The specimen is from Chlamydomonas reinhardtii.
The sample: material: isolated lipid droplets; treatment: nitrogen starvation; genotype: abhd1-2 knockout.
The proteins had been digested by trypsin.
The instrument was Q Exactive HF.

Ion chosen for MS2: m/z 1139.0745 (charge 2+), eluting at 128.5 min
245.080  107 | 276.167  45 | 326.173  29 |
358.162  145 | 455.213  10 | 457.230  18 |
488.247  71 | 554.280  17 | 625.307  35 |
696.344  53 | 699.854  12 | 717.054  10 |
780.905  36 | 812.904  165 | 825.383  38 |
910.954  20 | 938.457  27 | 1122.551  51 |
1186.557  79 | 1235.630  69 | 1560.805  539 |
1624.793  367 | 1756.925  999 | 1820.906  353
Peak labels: {"276.167": "y_2", "488.247": "y_4", "625.307": "y_5", "696.344": "y_6", "825.383": "y_7", "938.457": "y_8", "1186.557": "y_10", "699.854": "y_12++", "1624.793": "y_14", "812.904": "y_14++", "1820.906": "y_16", "910.954": "y_16++", "245.080": "b_2", "358.162": "b_3", "457.230": "b_4", "554.280": "b_5", "1122.551": "y_10-CH4SO", "1560.805": "y_14-CH4SO", "780.905": "y_14-CH4SO++", "1756.925": "y_16-CH4SO", "326.173": "int VPE"}
ID: DELVPVPEVLTM(+15.99)LEAHPDTR
Match confidence: confident, 99%
Intensity explained: 97%
Bonds covered: 13 of 19
Protein: AB hydrolase-1 domain-containing protein (CHLRE_06g278119v5, A0A2K3DNW7)
Organism: Chlamydomonas reinhardtii
Neutral mass: 2276.134 Da
Residues the ladder does not order: D1-E2, P7-E8, V9-L10, T11-M12, P17-D18, T19-R20